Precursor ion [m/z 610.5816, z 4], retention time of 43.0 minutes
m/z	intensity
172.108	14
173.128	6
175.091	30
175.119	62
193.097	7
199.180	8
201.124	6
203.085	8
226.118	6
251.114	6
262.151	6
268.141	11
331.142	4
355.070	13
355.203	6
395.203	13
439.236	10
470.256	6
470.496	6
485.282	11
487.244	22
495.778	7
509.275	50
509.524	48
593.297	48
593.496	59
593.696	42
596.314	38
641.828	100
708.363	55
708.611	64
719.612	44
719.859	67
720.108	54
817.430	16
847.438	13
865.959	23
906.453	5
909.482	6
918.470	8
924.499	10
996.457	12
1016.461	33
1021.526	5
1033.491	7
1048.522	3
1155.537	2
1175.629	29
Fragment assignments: y8 (924.50); y11 (1175.63); y15(2+) (817.43); y16(2+) (865.96); y17(2+) (909.48); b3 (355.20); b5(2+) (262.15); b19-18(2+) (918.47)
Match: RPTPAVSPGSWKPGPPGSPRPWK (0.90)
Modified residues: none
Monoisotopic mass: 2438.2971 Da
Mass error: +0.1 ppm
Intensity explained: 9%
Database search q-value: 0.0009
Residues whose order the peaks leave open: R1-T3, P4-A5, G9-K12, P13-P15, P16-K23

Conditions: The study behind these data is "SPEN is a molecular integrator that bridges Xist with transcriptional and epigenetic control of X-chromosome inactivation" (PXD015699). Organism: Mus musculus. Sample details: material: nuclear extract; extract: GFP-trap immunoprecipitate. Proteins were cut into peptides with trypsin. MS instrument: Q Exactive HF-X | fragmentation: HCD.